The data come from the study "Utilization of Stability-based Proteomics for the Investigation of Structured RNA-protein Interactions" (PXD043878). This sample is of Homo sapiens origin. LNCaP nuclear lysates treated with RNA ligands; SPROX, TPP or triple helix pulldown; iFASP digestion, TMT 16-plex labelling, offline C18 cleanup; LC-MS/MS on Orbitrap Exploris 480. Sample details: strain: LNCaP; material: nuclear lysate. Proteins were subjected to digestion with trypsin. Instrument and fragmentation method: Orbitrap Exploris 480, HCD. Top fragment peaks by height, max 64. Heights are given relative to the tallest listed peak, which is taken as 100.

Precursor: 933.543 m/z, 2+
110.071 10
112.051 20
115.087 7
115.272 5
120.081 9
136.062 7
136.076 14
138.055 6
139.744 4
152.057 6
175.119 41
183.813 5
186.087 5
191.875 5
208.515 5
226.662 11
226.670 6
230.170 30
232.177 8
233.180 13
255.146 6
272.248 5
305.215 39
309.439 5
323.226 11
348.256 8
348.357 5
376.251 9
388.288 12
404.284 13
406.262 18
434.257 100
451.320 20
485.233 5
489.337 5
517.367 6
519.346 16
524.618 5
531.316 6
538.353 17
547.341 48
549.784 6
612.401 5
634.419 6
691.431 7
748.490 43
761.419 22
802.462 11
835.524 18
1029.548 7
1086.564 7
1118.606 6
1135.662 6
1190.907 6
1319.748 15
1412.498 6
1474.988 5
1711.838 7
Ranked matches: {"(+304.21)-EIPSATQSPISK(+304.21)": 0.99}
Modifications: a TMTpro tag on the N-terminus and a TMTpro tag on K12; Elemental formula: C70[13C]14H142N16[15N]4O26; Explained intensity: 48%; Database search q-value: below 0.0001; Organism: Homo sapiens; Observed mass: 1865.071 Da; Order not shown by the fragments: P3-S4, T6-Q7, P9-I10
Assigned peaks: 305.215 whole tag, 406.262 a1, 434.257 b1, 451.320 y1, 485.233 internal-PSATQ, 519.346 a2, 538.353 y2, 547.341 b2, 748.490 y4, 802.462 b5, 835.524 y5, 1118.606 b8, 1135.662 y8, 1319.748 y10